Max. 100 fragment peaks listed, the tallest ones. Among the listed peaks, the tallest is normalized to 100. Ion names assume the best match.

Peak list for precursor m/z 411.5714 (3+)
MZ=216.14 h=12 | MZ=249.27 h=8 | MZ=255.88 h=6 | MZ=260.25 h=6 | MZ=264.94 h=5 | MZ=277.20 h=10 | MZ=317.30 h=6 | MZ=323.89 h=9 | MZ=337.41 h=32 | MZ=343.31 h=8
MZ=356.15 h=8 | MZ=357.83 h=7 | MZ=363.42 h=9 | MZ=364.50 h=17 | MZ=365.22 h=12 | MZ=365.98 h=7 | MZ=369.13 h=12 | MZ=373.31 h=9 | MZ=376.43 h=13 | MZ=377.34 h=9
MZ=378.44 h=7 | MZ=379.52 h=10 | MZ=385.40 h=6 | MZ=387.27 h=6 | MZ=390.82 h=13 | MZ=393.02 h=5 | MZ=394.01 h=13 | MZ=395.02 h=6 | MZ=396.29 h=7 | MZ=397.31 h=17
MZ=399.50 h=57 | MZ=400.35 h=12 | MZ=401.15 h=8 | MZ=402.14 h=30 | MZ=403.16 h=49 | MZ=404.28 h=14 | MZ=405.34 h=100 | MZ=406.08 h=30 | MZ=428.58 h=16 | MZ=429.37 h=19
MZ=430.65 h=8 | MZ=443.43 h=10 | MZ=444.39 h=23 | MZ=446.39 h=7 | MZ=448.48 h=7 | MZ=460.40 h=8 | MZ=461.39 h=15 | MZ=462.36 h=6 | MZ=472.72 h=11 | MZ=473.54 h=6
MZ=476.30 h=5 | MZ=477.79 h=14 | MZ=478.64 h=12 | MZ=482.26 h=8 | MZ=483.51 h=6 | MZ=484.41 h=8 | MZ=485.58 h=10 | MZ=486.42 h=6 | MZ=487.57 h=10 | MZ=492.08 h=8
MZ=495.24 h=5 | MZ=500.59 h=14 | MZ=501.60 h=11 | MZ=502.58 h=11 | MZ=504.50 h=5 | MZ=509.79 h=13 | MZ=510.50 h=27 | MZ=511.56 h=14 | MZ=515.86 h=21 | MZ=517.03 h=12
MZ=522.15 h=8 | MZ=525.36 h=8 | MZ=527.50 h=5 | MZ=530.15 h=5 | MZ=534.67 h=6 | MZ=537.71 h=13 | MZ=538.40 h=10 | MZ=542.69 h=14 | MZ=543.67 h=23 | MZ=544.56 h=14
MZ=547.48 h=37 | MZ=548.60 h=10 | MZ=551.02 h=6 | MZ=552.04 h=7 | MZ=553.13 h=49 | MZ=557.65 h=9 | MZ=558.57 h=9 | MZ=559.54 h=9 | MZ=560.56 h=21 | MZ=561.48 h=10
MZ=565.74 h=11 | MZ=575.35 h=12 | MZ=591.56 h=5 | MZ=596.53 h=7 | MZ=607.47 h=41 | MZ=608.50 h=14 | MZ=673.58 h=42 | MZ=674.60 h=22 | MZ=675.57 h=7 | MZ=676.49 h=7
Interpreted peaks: y2+ +IK at 260.25, y3+ +H at 397.31, y4+ +L at 510.50, y5+ +Y at 673.58, y5++ at 337.41, y10++ at 553.13, b5+ at 461.39, b9++ at 487.57, b5+ iso1 at 462.36, y5+ iso1 at 674.60
Potential peptides:
- KTGSSVYLHIK [99%]
Formula: C56H93N15O16
Calculated mass: 1231.6925 Da
Backbone bonds with an ion: 6 of 10
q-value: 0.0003
Precursor neutral mass: 1231.692 Da

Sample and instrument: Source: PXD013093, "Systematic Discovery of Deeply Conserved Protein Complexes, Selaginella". The analysed material came from Selaginella moellendorffii. Conditions of this sample: run type: fraction series; material: green tissue; extract: native protein extract, size exclusion chromatography; fraction: SEC fraction 20. Proteins were subjected to digestion with trypsin. Data were collected on Orbitrap Fusion Lumos. The fragment scans are low resolution (about ±0.5 m/z).